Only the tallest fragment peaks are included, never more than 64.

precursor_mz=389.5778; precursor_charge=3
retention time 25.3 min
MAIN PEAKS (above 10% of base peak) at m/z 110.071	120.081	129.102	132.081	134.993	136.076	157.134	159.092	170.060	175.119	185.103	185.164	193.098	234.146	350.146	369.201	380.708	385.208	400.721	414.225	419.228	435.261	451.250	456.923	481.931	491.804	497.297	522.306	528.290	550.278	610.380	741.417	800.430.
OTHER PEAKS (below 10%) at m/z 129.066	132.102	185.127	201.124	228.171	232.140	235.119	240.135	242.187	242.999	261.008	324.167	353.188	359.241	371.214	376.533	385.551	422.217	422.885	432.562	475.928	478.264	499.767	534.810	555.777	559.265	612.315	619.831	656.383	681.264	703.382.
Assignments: 175.119 y(1) | 232.140 y(2) | 369.201 y(3) | 185.103 y(3)²⁺ | 497.297 y(4) | 610.380 y(5) | 741.417 y(6) | 371.214 y(6)²⁺ | 435.261 y(7)²⁺ | 491.804 y(8)²⁺ | 185.127 b(2) | 157.134 a(2) | 110.071 Imm-H
Assignment: ALLKMLKHGR
How sure: 99%
Mods: none
Calculated monoisotopic mass: 1165.7118 Da
Error: -0.2 ppm
Share of listed intensity explained: 21%
Bonds covered: 8 of 9
From protein: 26S proteasome non-ATPase regulatory subunit 14 (PSMD14, O00487)
Species: Homo sapiens
Order not fixed by the main ion series: A1-L2

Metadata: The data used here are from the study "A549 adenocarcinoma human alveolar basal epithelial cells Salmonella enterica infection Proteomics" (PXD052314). The study's record names Escherichia coli and Homo sapiens. Conditions of this sample: strain: A549; material: cells. No protease was used to prepare these peptides. Instrument and fragmentation method: Orbitrap Exploris 480, HCD.